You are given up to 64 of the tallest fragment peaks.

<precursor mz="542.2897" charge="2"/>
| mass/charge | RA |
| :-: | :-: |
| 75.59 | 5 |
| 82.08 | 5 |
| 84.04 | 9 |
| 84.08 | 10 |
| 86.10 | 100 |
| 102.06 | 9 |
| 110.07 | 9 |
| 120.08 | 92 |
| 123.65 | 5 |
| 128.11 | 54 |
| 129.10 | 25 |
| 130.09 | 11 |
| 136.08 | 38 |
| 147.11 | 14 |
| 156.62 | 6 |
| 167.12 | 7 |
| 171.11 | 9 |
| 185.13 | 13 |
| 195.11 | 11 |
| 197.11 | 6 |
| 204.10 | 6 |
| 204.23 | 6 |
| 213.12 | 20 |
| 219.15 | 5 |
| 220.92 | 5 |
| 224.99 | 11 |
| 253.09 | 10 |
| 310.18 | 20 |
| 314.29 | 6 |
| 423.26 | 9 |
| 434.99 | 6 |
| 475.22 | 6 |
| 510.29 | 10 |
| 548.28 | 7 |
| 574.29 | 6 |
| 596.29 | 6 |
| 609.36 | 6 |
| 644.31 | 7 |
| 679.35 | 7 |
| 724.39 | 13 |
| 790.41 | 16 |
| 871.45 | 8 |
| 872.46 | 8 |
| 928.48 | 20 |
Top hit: (ac)-IGFDVSLYK
Estimated probability: 85%
PTMs: acetylation on the N-terminus
Calculated monoisotopic mass: 1082.5648 Da
Error: +0.0 ppm
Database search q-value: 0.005
Protein: SusC-like TonB-dependent receptor (Fjoh_0403, A5FMY7)
Species: Flavobacterium johnsoniae
Observed mass: 1082.565 Da
Annotation:
84.08,immonium K-NH3
86.10,immonium L/I
120.08,immonium F
128.11,a1
129.10,y1-H2O
130.09,y1-NH3
136.08,immonium Y
147.11,y1
185.13,a2
195.11,b2-H2O
213.12,b2
310.18,y2
423.26,y3
475.22,b4
510.29,y4
574.29,b5
609.36,y5
724.39,y6
871.45,y7
872.46,y7 iso1
928.48,y8

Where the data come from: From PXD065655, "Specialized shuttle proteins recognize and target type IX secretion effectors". The sample derives from Flavobacterium johnsoniae. Experimental condition: strain: CJ1827 (streptomycin-resistant derivative of ATCC 17061); material: cell lysate; medium: Casitone Yeast Extract (CYE); extract: anti-GFP co-immunoprecipitation after DSSO cross-linking. Enzyme: trypsin. For these measurements the instrument was Q Exactive Plus. Processing: isotope clusters collapsed and converted to charge 1; other peaks left as measured.